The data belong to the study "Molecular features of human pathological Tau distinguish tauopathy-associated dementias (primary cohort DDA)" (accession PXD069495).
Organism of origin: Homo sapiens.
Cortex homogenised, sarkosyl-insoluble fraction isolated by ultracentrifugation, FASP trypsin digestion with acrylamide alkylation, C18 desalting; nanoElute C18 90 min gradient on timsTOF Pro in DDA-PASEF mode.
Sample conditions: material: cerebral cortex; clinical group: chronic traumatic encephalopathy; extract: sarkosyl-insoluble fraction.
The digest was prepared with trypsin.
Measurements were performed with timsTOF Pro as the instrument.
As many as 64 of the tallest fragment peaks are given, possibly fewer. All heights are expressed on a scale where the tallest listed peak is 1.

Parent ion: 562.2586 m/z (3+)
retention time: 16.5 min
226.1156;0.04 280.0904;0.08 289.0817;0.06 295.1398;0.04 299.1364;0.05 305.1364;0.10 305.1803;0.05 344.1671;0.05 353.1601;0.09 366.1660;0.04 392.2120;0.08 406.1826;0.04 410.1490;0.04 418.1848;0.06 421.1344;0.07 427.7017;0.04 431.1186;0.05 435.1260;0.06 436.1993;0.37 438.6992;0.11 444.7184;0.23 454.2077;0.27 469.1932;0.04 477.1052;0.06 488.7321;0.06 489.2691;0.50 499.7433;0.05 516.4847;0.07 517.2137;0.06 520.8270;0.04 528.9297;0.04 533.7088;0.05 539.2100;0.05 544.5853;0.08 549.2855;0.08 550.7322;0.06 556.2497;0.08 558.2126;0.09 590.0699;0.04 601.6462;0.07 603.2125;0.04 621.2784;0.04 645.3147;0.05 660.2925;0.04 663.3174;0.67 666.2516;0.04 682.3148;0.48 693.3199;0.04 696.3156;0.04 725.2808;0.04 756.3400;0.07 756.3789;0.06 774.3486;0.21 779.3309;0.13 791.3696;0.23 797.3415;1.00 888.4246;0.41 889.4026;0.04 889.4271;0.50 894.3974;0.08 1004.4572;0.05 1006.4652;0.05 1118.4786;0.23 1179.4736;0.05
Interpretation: HSQTIDDPQC(pam)PSGTK, probability 99%
Mass error: +1.0 ppm
Bond coverage: 11 of 14
Measured neutral mass: 1683.754 Da
Residues whose order the peaks leave open: S2-Q3, G13-K15
Annotation: {"305.1803": "y3", "353.1601": "b3", "392.2120": "y4", "436.1993": "b4-H2O", "438.6992": "b8-H2O++", "444.7184": "y8++", "454.2077": "b4", "489.2691": "y5", "549.2855": "b5-H2O", "550.7322": "y10-H2O++", "556.2497": "prec-H2O+++", "645.3147": "y6-H2O", "663.3174": "y6", "682.3148": "b6", "774.3486": "y14++", "779.3309": "b7-H2O", "791.3696": "y7", "797.3415": "b7", "888.4246": "y8", "894.3974": "b8", "1004.4572": "b9-H2O", "1118.4786": "y10", "1179.4736": "b10-NH3"}